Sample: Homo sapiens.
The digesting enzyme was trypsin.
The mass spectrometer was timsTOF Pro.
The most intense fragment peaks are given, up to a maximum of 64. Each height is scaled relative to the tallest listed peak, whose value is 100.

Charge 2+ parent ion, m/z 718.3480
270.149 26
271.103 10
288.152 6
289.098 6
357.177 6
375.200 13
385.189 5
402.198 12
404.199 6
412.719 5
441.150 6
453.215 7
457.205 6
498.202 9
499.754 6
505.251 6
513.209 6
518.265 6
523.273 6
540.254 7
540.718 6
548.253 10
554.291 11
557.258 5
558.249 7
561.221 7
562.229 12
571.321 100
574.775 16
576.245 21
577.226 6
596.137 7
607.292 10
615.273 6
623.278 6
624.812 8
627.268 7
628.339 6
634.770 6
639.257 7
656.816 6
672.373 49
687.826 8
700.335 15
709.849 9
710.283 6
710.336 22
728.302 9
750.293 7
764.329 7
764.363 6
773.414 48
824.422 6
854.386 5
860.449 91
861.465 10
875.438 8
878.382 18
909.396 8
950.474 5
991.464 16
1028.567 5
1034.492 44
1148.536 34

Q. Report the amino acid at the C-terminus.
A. R (arginine).

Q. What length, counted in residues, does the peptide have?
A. Length: 13 residues.

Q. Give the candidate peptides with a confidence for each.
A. STVNC(+71.04)STTPVAER
P(correct): 99%

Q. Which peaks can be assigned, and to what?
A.
270.149 b3-18
288.152 b3
289.098 NC(+71.04) internal
375.200 y3
402.198 b4
548.253 a5
554.291 y5-17
571.321 y5
574.775 y10^2
576.245 b5
672.373 y6
764.329 b7
773.414 y7
860.449 y8
1034.492 y9
1148.536 y10

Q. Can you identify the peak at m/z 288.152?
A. The signal at m/z 288.152 corresponds to b3, namely the first 3 residues (STV), charge 1+.

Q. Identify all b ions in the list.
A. b3, b4, b5 and b7.